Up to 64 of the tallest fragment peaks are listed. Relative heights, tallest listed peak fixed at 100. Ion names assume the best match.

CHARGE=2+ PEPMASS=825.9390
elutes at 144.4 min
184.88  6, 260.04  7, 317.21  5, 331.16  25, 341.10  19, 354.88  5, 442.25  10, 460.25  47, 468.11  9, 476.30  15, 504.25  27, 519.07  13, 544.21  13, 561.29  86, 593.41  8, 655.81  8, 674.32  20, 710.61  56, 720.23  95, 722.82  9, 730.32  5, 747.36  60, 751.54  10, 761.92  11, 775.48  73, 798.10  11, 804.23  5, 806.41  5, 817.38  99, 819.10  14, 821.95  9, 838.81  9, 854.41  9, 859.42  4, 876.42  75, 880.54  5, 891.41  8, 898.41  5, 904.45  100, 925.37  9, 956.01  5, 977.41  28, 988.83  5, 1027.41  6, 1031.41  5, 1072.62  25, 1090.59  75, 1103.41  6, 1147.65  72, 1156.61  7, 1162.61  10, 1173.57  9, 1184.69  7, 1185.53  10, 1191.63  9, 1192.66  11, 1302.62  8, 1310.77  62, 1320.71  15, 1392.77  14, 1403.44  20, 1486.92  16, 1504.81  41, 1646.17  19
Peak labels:
* 260.04 = y2 +LK
* 331.16 = y3 +A
* 460.25 = y4 +E
* 674.32 = y6 +IT
* 775.48 = y7 +T
* 904.45 = y8 +E
* 1090.59 = y9 +W
* 1147.65 = y10 +G
* 1310.77 = y11 +Y
* 655.81 = y11++
* 720.23 = y12++ +Q
* 341.10 = b3 +LVQ
* 504.25 = b4 +Y
* 747.36 = b6 +GW
* 876.42 = b7 +E
* 977.41 = b8 +T
* 1191.63 = b10 +IT
* 1320.71 = b11 +E
* 1504.81 = b13 +AL
* 442.25 = y4-H2O
* 544.21 = b5-NH3
* 730.32 = b6-NH3
* 859.42 = b7-NH3
* 1173.57 = b10-H2O
* 1302.62 = b11-H2O
* 476.30 = a4
* 561.29 = y5 or b5
* 1072.62 = b9-H2O or y9-H2O
* 817.38 = prec-H2O++
Peptide: LVQYGWETITEALK
ID confidence: near certain
Precursor error: -1.8 ppm | Backbone bonds with an ion: 11 of 13 | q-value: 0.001 | Protein: Ketol-acid reductoisomerase (ilvC, K0NFP5) | Protein positions: 253-266 | Organism: Desulfobacula toluolica | Precursor neutral mass: 1649.863 Da | Residues the ladder does not order: L1-V2, I9-T10

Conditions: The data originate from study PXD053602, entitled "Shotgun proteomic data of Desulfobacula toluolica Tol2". Organism of origin: Desulfobacula toluolica Tol2. Cell pellets lysed in urea/thiourea buffer, reduced, alkylated, trypsin digested in solution; 1 µg peptides separated by nanoLC (25 cm C18, 240-min gradient) and analysed on an amaZon speed ETD ion trap, positive mode, top-20 MS/MS. Sample details: strain: Tol2; material: cells. The proteins had been digested by trypsin. Measured on Bruker Daltonics amaZon series. Fragment tolerance: 0.5 m/z.